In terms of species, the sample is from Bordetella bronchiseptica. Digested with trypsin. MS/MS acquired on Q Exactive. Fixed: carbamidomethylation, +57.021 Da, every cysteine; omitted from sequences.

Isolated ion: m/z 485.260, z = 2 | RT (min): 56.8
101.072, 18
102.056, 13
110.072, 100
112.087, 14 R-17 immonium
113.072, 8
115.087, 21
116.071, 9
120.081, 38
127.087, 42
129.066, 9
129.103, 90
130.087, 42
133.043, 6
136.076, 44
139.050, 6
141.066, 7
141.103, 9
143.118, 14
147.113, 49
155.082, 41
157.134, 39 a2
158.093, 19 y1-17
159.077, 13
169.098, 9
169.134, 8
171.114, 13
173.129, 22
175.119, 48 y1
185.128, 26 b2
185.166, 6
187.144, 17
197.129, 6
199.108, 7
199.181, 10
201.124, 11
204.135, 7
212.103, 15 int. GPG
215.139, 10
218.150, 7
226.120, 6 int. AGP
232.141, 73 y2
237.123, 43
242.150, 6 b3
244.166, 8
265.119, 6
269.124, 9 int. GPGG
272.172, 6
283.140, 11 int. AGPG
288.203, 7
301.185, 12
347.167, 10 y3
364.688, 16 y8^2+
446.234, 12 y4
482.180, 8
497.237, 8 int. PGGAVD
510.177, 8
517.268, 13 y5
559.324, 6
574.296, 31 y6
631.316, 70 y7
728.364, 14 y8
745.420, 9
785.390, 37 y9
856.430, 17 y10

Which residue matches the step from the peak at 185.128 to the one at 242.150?
The separation is 57.022, consistent with glycine (G) at residue mass 57.021.

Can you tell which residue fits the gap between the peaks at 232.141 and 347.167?
Peak-to-peak difference 115.026; matches aspartate (D), residue mass 115.027.

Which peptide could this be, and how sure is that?
LAGPGGAVDGR
ID confidence: 0.99
Lower-ranked matches: nothing close

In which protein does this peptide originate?
Ribosomal RNA large subunit methyltransferase E (rlmE, Q7WMD3), residues 70 to 80.

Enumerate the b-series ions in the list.
b2 and b3.

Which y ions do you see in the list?
y1, y2, y3, y4, y5, y6, y7, y8, y9 and y10.